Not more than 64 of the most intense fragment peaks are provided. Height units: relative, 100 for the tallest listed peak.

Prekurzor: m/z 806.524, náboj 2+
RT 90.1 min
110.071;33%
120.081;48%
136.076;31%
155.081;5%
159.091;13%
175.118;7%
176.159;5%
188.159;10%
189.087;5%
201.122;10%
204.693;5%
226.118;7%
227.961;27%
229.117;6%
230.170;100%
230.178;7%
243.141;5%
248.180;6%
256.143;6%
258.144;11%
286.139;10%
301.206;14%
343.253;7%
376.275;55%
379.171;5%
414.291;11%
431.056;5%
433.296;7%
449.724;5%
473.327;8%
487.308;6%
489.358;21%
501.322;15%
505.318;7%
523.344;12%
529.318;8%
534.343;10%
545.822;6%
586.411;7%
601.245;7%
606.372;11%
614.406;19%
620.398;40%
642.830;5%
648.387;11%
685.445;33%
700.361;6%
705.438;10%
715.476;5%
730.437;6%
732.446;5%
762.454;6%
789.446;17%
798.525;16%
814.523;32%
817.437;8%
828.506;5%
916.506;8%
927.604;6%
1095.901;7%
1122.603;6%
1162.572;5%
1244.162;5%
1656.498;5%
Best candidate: (tmt)-ALSLALPLDLK(tmt) (0.99)
PTMs: a TMT 6/10/11-plex tag on the N-terminus and a TMT 6/10/11-plex tag on K11
Elemental formula: C70[13C]8H136N14[15N]2O19
Monoisotopic mass: 1611.0377 Da
Share of listed intensity explained: 40%
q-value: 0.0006
Organism: Drosophila melanogaster
Measured neutral mass: 1611.033 Da
Peaks accounted for:
intact tag: 230.170
b1: 301.206
y1: 376.275
b2: 414.291
a3: 473.327
y2: 489.358
b3: 501.322
a4: 586.411
b4: 614.406
b5: 685.445
b6: 798.525
y5: 814.523
y6: 927.604

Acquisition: The specimen is from Drosophila melanogaster. Sample conditions: material: embryos; time: 18-24 h after egg laying; extract: anti-HA immunoprecipitation; mixed conditions: BRWD3-HA IP and Oregon-R control IP, 3 replicates each. Digestion protease: trypsin. Spectra from Orbitrap Fusion, fragmentation method HCD.